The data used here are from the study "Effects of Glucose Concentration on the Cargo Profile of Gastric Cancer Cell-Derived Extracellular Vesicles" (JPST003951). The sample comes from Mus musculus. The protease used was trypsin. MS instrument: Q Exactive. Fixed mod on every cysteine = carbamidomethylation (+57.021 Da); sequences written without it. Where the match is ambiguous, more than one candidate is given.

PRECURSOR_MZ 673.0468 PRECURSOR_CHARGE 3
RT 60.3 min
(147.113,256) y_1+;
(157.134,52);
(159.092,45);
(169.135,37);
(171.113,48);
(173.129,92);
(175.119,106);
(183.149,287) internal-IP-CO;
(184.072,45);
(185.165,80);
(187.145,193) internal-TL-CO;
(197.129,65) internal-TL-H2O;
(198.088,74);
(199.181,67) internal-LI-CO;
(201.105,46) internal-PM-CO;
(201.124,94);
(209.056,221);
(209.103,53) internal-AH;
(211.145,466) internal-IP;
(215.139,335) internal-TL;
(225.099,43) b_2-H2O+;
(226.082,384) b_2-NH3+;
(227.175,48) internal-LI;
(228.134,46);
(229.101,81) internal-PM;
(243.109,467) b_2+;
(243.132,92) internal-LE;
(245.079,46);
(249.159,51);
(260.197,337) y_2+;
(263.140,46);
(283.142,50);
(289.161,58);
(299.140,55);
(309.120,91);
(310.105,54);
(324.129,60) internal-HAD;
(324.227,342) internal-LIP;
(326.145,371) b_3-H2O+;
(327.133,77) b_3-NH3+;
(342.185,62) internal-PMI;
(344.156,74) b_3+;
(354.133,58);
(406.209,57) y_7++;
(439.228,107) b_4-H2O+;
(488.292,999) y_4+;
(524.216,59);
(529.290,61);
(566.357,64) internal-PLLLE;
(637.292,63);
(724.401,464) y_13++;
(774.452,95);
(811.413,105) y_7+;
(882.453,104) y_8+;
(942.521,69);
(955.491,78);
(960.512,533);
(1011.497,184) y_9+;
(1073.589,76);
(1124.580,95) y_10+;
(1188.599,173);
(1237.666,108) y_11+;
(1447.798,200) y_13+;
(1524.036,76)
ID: NQTLIPLLLEAHADPMIK [high]
Modified residues: none; Molecular formula: C91H153N23O26S; Calculated monoisotopic mass: 2016.1078 Da; Explained intensity: 71%; Bond coverage: 11 of 17; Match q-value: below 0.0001; Source protein: Ankyrin repeat domain-containing protein 22 (Ankrd22, Q9D3J5); Residues: 147-164; Protein's organism: Mus musculus; Measured neutral mass: 2016.119 Da